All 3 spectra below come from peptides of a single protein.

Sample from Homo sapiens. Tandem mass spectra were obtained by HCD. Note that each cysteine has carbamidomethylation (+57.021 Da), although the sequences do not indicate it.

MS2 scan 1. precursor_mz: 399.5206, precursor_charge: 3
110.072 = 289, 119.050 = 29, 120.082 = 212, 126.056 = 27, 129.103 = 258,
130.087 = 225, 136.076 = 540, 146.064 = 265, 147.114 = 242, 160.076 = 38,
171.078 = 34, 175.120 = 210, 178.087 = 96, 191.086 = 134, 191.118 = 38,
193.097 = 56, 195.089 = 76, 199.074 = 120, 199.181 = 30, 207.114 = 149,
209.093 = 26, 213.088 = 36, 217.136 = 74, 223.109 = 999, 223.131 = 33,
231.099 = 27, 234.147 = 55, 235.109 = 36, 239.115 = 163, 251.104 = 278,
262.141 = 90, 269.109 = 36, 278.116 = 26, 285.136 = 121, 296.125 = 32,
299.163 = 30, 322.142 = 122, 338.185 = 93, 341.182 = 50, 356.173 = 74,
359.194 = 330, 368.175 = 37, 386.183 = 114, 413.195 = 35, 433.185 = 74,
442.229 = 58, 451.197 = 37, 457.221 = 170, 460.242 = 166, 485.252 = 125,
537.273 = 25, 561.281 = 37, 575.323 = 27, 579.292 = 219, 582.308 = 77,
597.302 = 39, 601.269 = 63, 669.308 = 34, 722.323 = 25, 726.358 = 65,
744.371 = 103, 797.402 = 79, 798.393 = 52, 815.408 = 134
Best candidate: MSYAFHTPDK (0.99)
Peak identities: 110.072 is Imm-H; 120.082 is Imm-F; 129.103 is y1-H2O; 130.087 is y1-NH3; 136.076 is Imm-Y; 147.114 is y1; 191.086 is a2; 262.141 is y2; 322.142 is internal SYA; 341.182 is y3-H2O; 356.173 is internal AFH; 359.194 is y3; 368.175 is internal FHT-H2O; 386.183 is internal FHT; 442.229 is y4-H2O; 451.197 is internal HTPD; 457.221 is internal AFHT; 460.242 is y4; 579.292 is y5-H2O; 597.302 is y5; 726.358 is y6-H2O; 744.371 is y6; 797.402 is y7-H2O; 815.408 is y7

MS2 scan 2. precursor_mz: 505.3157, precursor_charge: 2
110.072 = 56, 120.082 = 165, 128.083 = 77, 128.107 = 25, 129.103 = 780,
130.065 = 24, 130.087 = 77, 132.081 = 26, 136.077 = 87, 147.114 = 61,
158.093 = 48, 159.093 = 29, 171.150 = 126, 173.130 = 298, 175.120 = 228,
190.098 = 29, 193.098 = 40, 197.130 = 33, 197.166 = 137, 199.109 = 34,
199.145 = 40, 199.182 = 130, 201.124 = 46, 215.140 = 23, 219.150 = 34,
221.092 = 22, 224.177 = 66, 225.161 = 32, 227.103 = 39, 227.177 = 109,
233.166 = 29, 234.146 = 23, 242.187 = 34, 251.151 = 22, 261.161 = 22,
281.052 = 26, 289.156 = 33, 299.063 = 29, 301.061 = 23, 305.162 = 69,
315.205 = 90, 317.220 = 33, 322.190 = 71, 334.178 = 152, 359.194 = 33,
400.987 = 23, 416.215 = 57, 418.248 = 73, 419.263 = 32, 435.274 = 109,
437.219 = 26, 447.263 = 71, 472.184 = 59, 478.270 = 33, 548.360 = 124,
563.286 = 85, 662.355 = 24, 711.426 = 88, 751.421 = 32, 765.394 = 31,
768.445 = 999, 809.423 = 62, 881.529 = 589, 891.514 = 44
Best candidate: KLGYLLFR (0.99)
Peak identities: 120.082 is Imm-F; 136.077 is Imm-Y; 158.093 is y1-NH3; 175.120 is y1; 193.098 is internal GY-CO; 199.182 is internal LL-CO; 221.092 is internal GY; 224.177 is b2-H2O; 225.161 is b2-NH3; 227.177 is internal LL; 233.166 is internal LF-CO; 242.187 is b2; 261.161 is internal LF; 305.162 is y2-NH3; 322.190 is y2; 334.178 is internal LGY; 418.248 is y3-NH3; 435.274 is y3; 447.263 is internal LGYL; 548.360 is y4; 711.426 is y5; 751.421 is y6-NH3; 768.445 is y6; 881.529 is y7

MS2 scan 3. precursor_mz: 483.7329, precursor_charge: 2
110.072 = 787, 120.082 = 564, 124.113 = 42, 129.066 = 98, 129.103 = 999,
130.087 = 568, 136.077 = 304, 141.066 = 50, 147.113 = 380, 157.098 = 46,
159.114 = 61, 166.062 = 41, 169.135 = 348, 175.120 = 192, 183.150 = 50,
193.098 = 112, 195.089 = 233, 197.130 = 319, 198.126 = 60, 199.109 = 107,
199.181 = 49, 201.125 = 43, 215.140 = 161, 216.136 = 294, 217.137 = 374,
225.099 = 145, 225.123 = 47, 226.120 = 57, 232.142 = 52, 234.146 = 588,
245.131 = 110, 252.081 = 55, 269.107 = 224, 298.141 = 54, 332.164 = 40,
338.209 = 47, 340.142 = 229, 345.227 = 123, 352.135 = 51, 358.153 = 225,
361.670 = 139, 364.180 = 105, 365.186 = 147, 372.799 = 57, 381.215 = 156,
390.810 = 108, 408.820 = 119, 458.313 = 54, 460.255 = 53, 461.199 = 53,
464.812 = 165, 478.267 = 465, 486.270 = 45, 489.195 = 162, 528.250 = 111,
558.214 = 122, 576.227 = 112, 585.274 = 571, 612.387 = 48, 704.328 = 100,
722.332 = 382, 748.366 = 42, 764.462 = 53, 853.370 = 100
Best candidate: IMHGYMSK (0.99)
Peak identities: 110.072 is Imm-H; 129.103 is y1-H2O; 130.087 is y1-NH3; 136.077 is Imm-Y; 147.113 is y1; 195.089 is internal HG; 216.136 is y2-H2O; 217.137 is a2; 234.146 is y2; 245.131 is b2; 269.107 is internal MH; 352.135 is internal GYM; 358.153 is b6-H2O^2+; 361.670 is y6^2+; 364.180 is b3-H2O; 365.186 is y3; 489.195 is internal MHGY; 528.250 is y4; 585.274 is y5; 704.328 is y6-H2O; 722.332 is y6; 853.370 is y7

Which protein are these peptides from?
Beta-adrenergic receptor kinase 1 (GRK2, P25098).

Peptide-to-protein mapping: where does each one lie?
KLGYLLFR (62-69), MSYAFHTPDK (257-266), IMHGYMSK (560-567).

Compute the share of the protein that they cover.
26 of 689 residues (4%).